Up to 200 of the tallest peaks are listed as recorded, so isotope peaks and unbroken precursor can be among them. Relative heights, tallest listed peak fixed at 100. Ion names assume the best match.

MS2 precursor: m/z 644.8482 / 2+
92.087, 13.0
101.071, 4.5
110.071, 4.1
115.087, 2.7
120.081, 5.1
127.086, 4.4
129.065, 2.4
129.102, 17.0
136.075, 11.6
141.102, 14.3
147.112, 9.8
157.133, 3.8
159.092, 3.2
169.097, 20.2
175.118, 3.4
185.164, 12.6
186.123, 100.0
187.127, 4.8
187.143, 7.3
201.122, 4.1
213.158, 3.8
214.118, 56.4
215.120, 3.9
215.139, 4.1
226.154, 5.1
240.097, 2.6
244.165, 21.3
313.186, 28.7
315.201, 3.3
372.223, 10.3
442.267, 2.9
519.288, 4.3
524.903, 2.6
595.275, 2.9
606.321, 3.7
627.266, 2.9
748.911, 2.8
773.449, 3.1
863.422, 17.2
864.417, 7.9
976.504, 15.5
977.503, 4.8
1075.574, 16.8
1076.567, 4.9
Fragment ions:
| m/z | ion |
|---|---|
| 147.112 | y1 |
| 244.165 | y2 |
| 315.201 | y3 |
| 372.223 | y4 |
| 519.288 | y5 |
| 606.321 | y6 |
| 863.422 | y8 |
| 976.504 | y9 |
| 1075.574 | y10 |
| 214.118 | b2 |
| 313.186 | b3 |
| 129.102 | y1-18 |
| 226.154 | y2-18 |
| 186.123 | a2 |
| 129.065 | internal-GA |
| 141.102 | internal-AP-28 |
| 169.097 | internal-AP |
| 185.164 | internal-VI-28 |
| 213.158 | internal-VI |
| 101.071 | Q immonium |
| 120.081 | F immonium |
| 187.127 | a2 13C |
| 215.120 | b2 13C |
| 977.503 | y9 13C |
Sequences that fit:
1. NVVIEQSFGAPK	0.99
Modifications: none; Molecular formula: C58H93N15O18; Calculated mass: 1287.6823 Da; Error: -0.4 ppm; Share of listed intensity explained: 80%; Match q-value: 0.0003

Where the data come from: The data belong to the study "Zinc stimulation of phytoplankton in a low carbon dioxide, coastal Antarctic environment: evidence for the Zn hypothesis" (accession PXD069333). Shipboard incubation experiments with natural coastal Antarctic phytoplankton communities tested whether zinc, iron and vitamin B12 limit growth. Seawater was amended with iron, zinc, B12, combinations, or the iron chelator desferrioxamine B, and the biomass was analysed by metaproteomics to detect zinc and iron stress proteins. Sample conditions: organism: marine phytoplankton community (marine metagenome); material: seawater particulate biomass on GFF filter; setting: coastal Antarctic surface ocean, shipboard incubation; treatment: zinc. The digesting enzyme was trypsin. Instrument = Orbitrap Fusion.